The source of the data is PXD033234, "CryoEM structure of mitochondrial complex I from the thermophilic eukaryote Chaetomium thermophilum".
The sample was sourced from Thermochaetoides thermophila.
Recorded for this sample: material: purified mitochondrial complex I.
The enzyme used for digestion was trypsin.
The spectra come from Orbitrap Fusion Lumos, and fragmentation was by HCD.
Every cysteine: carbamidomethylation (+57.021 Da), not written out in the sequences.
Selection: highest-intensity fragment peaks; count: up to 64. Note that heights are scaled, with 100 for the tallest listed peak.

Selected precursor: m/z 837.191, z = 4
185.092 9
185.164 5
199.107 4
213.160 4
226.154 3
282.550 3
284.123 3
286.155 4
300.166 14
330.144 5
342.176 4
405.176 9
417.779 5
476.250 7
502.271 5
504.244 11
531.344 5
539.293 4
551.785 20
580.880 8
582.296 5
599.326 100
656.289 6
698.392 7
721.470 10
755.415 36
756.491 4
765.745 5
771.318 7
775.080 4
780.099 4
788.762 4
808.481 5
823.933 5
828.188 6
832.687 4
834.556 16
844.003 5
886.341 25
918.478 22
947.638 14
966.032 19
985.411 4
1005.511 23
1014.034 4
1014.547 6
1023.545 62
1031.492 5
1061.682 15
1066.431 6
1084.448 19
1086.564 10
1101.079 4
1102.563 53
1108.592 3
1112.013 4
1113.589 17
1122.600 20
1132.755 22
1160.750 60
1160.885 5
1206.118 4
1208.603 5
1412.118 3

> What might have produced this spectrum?
* RPLILQLINVPKDDAEDDPTPSYGVPGQAAR - 99%

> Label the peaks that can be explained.
599.326,y6
1023.545,b18²⁺
1160.750,b10
1102.563,y11
755.415,y8
1005.511,y10
918.478,y9
1132.755,a10
1122.600,b20²⁺
551.785,y11²⁺
966.032,b17²⁺
1113.589,b20-H2O²⁺
834.556,b7
1061.682,b9
947.638,b8
300.166,y6²⁺
504.244,int. PSYGV
721.470,b6
405.176,int. PSYG
185.092,int. PS
580.880,b10²⁺
698.392,y7
656.289,int. PKDDAE
1014.547,b18-H2O²⁺
844.003,b15²⁺
502.271,y5
417.779,b7²⁺
531.344,b9²⁺
582.296,y6-NH3
808.481,b14²⁺
199.107,int. PT
832.687,p-H2O⁴⁺
1206.118,b22-NH3²⁺
226.154,int. PK